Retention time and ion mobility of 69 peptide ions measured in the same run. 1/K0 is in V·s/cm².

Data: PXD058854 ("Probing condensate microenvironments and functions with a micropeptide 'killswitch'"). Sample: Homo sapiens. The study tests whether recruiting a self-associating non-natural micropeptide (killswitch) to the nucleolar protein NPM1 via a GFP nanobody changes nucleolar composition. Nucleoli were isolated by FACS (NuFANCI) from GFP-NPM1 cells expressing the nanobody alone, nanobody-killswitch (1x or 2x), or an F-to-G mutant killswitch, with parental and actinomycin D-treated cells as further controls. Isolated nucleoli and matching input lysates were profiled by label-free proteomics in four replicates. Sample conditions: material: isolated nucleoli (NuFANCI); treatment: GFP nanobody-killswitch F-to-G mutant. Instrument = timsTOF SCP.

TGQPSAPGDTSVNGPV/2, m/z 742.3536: 24.4 min, 1/K0 0.980
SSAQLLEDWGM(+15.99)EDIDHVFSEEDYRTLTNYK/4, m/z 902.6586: 53.7 min, 1/K0 1.044
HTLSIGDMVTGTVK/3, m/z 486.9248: 37.3 min, 1/K0 0.793
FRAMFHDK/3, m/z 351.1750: 16.7 min, 1/K0 0.663
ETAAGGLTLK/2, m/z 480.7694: 22.9 min, 1/K0 0.812
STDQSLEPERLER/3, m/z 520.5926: 21.0 min, 1/K0 0.800
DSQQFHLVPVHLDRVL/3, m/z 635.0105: 46.3 min, 1/K0 0.832
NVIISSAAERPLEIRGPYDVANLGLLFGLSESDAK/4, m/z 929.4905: 60.5 min, 1/K0 1.145
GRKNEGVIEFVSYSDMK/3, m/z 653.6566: 34.5 min, 1/K0 0.881
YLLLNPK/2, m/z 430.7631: 32.8 min, 1/K0 0.824
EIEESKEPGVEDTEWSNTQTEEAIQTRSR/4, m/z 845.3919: 29.4 min, 1/K0 0.976
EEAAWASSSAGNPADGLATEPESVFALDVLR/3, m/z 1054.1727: 59.6 min, 1/K0 1.084
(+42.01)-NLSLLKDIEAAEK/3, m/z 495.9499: 32.5 min, 1/K0 0.788
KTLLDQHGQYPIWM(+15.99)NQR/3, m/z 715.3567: 32.1 min, 1/K0 0.888
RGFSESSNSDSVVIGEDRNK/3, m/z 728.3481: 19.9 min, 1/K0 0.983
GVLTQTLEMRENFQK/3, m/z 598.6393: 36.5 min, 1/K0 0.833
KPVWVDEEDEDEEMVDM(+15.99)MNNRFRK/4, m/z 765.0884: 39.3 min, 1/K0 0.938
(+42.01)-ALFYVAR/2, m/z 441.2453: 49.1 min, 1/K0 0.791
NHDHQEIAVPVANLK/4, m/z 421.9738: 28.3 min, 1/K0 0.794
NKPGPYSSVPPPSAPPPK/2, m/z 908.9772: 20.8 min, 1/K0 1.102
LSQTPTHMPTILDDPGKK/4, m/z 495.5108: 29.7 min, 1/K0 0.815
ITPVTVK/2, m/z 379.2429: 18.5 min, 1/K0 0.728
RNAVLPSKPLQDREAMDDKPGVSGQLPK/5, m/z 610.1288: 26.5 min, 1/K0 0.905
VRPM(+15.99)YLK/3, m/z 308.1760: 14.5 min, 1/K0 0.667
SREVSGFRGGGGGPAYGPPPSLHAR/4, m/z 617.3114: 23.9 min, 1/K0 0.908
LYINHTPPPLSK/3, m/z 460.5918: 26.8 min, 1/K0 0.741
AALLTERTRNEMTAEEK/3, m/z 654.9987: 20.7 min, 1/K0 0.897
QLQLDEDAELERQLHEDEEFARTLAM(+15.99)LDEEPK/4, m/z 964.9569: 55.8 min, 1/K0 1.141
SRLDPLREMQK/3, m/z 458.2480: 23.2 min, 1/K0 0.784
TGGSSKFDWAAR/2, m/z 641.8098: 22.5 min, 1/K0 0.937
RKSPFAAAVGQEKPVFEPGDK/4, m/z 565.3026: 28.3 min, 1/K0 0.886
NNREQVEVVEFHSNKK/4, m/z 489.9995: 17.3 min, 1/K0 0.728
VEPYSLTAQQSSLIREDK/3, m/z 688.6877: 32.6 min, 1/K0 0.922
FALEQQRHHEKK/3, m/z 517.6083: 11.2 min, 1/K0 0.760
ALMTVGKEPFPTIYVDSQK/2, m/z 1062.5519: 43.6 min, 1/K0 1.276
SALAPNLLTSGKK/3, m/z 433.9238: 28.3 min, 1/K0 0.759
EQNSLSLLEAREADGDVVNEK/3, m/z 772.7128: 35.0 min, 1/K0 0.985
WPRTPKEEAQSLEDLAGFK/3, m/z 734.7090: 43.0 min, 1/K0 0.890
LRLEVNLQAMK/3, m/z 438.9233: 37.9 min, 1/K0 0.731
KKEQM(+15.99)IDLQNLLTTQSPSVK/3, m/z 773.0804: 39.1 min, 1/K0 0.929
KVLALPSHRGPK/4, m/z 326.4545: 14.4 min, 1/K0 0.662
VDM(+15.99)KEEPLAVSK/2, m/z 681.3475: 23.8 min, 1/K0 0.984
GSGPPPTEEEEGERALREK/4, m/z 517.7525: 18.4 min, 1/K0 0.736
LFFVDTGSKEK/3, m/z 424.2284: 31.8 min, 1/K0 0.743
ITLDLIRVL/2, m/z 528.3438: 56.5 min, 1/K0 0.855
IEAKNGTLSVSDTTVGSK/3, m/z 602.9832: 21.9 min, 1/K0 0.811
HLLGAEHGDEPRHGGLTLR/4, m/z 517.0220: 20.4 min, 1/K0 0.850
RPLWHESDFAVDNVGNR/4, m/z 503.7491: 30.8 min, 1/K0 0.815
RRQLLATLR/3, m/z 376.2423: 19.5 min, 1/K0 0.738
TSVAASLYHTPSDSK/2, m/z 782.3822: 22.5 min, 1/K0 1.068
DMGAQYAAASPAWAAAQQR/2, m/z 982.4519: 34.6 min, 1/K0 1.145
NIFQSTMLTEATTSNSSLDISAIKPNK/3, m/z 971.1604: 48.1 min, 1/K0 1.132
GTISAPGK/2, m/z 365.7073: 12.6 min, 1/K0 0.694
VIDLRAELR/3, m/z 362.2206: 31.8 min, 1/K0 0.684
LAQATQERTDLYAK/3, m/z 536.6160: 18.0 min, 1/K0 0.803
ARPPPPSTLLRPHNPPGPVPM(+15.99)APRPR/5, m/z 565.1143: 27.0 min, 1/K0 0.901
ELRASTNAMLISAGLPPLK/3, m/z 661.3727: 45.7 min, 1/K0 0.955
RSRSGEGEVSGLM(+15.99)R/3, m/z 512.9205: 12.6 min, 1/K0 0.793
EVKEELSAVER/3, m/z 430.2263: 20.1 min, 1/K0 0.763
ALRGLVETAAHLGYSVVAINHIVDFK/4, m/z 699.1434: 57.5 min, 1/K0 0.971
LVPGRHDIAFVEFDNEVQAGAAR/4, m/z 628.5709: 39.1 min, 1/K0 0.921
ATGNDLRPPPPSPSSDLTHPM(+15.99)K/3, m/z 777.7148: 22.9 min, 1/K0 0.915
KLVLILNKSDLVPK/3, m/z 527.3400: 37.9 min, 1/K0 0.829
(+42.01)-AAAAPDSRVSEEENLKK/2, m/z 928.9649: 19.2 min, 1/K0 1.162
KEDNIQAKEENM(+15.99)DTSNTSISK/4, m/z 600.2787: 13.2 min, 1/K0 0.827
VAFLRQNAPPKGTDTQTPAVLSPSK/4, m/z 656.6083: 30.7 min, 1/K0 0.939
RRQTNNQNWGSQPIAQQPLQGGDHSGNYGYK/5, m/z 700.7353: 24.9 min, 1/K0 0.956
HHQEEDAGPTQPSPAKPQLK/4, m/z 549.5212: 14.4 min, 1/K0 0.863
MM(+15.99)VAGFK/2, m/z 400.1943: 23.3 min, 1/K0 0.730